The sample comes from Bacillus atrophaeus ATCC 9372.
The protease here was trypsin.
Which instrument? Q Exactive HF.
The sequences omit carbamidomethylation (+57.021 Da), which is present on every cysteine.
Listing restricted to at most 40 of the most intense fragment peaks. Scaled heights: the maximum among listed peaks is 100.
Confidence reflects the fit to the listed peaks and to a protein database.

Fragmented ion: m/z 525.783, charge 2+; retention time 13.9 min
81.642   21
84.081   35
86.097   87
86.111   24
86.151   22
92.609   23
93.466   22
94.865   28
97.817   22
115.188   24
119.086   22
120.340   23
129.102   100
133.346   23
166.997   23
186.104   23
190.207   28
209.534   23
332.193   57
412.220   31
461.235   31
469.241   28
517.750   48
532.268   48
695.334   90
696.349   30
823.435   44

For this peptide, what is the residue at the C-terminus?
K, that is, lysine.

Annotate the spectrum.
{"84.08": "imm. K-NH3", "86.10": "imm. L/I", "129.10": "y1-H2O", "332.19": "y4", "412.22": "y8++", "461.24": "y5", "469.24": "y9++", "532.27": "y6", "695.33": "y7", "823.44": "y8"}

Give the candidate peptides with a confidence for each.
LNKYAEAGGK
P(correct): 0.99

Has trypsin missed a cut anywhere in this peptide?
missed=1; after K3.

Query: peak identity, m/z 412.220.
Identity of m/z 412.220: y8++ - the last 8 residues (KYAEAGGK), charge 2+.